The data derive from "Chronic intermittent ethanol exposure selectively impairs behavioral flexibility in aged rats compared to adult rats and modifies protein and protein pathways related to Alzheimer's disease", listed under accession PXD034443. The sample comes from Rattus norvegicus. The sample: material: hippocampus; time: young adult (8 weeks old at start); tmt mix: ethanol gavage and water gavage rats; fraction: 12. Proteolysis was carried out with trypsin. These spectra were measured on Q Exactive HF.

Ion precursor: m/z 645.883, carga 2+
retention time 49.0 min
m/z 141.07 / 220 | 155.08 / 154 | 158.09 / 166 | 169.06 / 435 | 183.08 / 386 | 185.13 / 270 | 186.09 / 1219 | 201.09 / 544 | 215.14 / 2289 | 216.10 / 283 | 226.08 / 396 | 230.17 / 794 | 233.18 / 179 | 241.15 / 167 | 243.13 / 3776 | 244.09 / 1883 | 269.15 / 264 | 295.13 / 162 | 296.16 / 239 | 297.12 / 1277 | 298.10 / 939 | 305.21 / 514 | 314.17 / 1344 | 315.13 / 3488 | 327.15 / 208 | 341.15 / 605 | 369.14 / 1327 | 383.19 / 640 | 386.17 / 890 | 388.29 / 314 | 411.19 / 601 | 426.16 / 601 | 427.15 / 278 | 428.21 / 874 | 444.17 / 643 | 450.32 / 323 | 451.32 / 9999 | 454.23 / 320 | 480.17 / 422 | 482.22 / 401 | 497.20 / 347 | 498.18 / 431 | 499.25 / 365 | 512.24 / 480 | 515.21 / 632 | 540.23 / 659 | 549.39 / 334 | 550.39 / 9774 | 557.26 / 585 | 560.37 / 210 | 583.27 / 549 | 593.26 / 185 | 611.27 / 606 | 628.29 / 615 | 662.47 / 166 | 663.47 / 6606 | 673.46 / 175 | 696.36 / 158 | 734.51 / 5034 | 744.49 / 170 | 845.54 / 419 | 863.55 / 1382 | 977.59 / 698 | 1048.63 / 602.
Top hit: IEANEALVK(+304.21) (firm, 99%)
PTMs: a TMTpro tag on K9
Chemical formula: C51[13C]7H100N12[15N]2O18
Bonds covered: 7 of 8
Precursor neutral mass: 1289.751 Da
Residues the ladder does not order: I1-E2
Ion assignments:
internal AN-CO 158.09
internal EA-H2O 183.08
internal AL 185.13
internal AN 186.09
internal EA 201.09
a2 215.14
internal NE-CO 216.10
internal NE-H2O 226.08
b2 243.13
internal NE 244.09
b3-H2O 296.16
internal EAN-H2O 297.12
tag ion 305.21
b3 314.17
internal EAN 315.13
internal ANEA 386.17
b4-NH3 411.19
b4 428.21
internal EANE 444.17
y1 451.32
b5-NH3 540.23
y2 550.39
b5 557.26
b6-NH3 611.27
b6 628.29
y3 663.47
y4 734.51
y5-H2O 845.54
y5 863.55
y6 977.59
y7 1048.63